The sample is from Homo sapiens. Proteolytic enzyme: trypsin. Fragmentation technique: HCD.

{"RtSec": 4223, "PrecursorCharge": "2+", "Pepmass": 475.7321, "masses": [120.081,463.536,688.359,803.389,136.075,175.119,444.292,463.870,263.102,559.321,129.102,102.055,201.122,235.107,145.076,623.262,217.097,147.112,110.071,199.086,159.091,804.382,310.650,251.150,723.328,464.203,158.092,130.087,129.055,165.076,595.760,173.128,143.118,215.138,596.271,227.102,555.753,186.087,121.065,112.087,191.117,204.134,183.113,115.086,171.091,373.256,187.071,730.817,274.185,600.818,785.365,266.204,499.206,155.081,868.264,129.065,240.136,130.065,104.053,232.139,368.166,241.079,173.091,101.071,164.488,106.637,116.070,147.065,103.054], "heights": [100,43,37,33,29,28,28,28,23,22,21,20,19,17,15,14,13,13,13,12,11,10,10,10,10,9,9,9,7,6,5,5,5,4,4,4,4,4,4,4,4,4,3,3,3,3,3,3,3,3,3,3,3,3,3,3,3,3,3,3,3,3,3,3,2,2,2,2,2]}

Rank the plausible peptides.
FDEN[Deamidated]AVVR
ID confidence: secure

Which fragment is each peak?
{"102.055": "Imm-E", "112.087": "Imm-R-NH3", "120.081": "Imm-F", "158.092": "y1-NH3", "175.119": "y1", "187.071": "internal-N[Deamidated]A", "235.107": "a2", "263.102": "b2", "274.185": "y2", "373.256": "y3", "444.292": "y4", "559.321": "y5", "688.359": "y6", "803.389": "y7"}

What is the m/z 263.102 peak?
m/z: 263.102 | Ion: b2 | Description: the first 2 residues (FD), charge 1+

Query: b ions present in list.
b2.